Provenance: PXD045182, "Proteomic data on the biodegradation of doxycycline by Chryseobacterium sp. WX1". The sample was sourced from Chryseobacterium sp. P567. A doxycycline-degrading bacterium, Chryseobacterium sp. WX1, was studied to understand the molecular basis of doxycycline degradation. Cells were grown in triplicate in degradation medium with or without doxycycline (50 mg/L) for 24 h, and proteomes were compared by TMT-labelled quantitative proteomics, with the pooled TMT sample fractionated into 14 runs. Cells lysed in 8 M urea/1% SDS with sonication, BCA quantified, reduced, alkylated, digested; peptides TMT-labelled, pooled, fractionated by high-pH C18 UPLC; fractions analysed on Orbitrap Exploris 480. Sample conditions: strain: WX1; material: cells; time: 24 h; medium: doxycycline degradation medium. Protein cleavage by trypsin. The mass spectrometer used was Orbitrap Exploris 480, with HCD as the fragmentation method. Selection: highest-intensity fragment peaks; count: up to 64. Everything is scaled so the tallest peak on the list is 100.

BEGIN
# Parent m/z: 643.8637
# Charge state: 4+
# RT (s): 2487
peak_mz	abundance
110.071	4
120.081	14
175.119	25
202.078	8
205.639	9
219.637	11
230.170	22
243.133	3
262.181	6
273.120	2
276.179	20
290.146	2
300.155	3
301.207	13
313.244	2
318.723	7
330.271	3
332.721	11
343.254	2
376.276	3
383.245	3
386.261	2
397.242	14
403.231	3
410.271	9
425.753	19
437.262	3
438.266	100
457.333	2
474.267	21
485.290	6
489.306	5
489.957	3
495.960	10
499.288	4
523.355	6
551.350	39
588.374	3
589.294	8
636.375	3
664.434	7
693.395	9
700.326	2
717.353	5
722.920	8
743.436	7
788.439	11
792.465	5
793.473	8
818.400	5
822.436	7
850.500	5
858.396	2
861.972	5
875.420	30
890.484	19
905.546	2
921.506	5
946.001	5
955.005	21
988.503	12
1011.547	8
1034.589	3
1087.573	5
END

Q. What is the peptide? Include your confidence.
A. (tmt)-AHILEGFMK(tmt)VIGTQDALDR
Confidence: 99%

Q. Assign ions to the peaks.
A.
H immonium: 110.07
F immonium: 120.08
y_1: 175.12
b_2^2: 219.64
intact tag: 230.17
int LE: 243.13
y_2-NH3: 273.12
b_3^2: 276.18
y_2: 290.15
int LEG: 300.16
b_1: 301.21
b_4^2: 332.72
b_5^2: 397.24
y_3: 403.23
a_2: 410.27
b_6^2: 425.75
b_2: 438.27
int K(tmt)V: 457.33
y_4: 474.27
int MK(tmt): 489.31
b_9^3: 495.96
b_7^2: 499.29
a_3: 523.36
b_3: 551.35
int MK(tmt)V: 588.37
y_5: 589.29
int FMK(tmt): 636.38
b_4: 664.43
int GFMK(tmt): 693.40
y_6-NH3: 700.33
y_6: 717.35
y_11^2: 722.92
b_9^2: 743.44
y_12^2: 788.44
b_5: 793.47
y_7: 818.40
b_6: 850.50
y_8-NH3: 858.40
y_13^2: 861.97
y_8: 875.42
y_14^2: 890.48
y_15-H2O^2: 946.00
y_15^2: 955.01
y_9: 988.50
y_16^2: 1011.55
y_10: 1087.57

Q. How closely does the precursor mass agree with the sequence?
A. Theoretical m/z 643.8635; mass error +0.3 ppm.